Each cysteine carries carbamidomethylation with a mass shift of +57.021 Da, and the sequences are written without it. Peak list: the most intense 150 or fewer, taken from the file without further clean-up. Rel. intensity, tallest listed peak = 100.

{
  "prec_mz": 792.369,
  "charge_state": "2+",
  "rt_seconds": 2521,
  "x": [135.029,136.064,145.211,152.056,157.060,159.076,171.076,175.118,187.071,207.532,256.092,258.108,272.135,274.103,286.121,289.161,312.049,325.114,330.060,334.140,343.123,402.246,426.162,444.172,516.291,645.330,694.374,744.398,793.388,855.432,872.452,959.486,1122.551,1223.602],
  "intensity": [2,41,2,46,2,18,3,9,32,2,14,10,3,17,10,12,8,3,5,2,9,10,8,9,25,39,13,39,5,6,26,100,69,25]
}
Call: DASSTYSQVENLNR
Confidence: 99%
Mods: none
Formula: C64H102N20O27
Theoretical neutral mass: 1582.7223 Da
Matched intensity: 74%
Residues whose order the peaks leave open: D1-A2
Labelled peaks: 159.076 a2, 175.118 y1, 187.071 b2, 256.092 b3-H2O, 272.135 y2-NH3, 274.103 b3, 289.161 y2, 343.123 b4-H2O, 402.246 y3, 444.172 b5-H2O, 516.291 y4, 645.330 y5, 744.398 y6, 855.432 y7-NH3, 872.452 y7, 959.486 y8, 1122.551 y9, 1223.602 y10

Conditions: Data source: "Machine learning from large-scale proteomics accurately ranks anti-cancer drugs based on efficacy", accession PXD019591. Organism: Homo sapiens. The sample: material: cancer cell line. Digestion protease: trypsin. Instrument of acquisition: Q Exactive Plus.